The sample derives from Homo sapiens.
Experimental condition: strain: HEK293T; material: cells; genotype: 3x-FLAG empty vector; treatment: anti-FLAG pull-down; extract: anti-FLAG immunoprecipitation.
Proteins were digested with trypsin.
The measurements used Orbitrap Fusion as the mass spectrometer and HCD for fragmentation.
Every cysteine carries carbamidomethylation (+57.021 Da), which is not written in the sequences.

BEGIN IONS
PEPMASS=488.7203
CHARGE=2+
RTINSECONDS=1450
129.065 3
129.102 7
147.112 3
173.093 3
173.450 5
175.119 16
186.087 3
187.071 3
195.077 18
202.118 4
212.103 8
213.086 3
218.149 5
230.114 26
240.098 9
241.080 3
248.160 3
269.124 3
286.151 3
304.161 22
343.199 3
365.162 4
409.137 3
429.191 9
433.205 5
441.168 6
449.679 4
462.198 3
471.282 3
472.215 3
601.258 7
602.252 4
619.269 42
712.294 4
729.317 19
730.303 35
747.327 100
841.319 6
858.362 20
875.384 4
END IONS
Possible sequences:
* TQQEGEER (high)
Precursor error: +0.3 ppm
Organism: Homo sapiens
Measured neutral mass: 975.426 Da
Peak assignments: y1 at 175.119, y2 at 304.161, y3 at 433.205, y5 at 619.269, y6 at 747.327, y7 at 875.384, b2 at 230.114, y2-H2O at 286.151, y4-H2O at 472.215, y5-H2O at 601.258, y6-H2O at 729.317, y6-NH3 at 730.303, y6-H2O++ at 365.162, y7-NH3 at 858.362, y7-H2O++ at 429.191, b2-H2O at 212.103, b2-NH3 at 213.086, a2 at 202.118, int EG at 187.071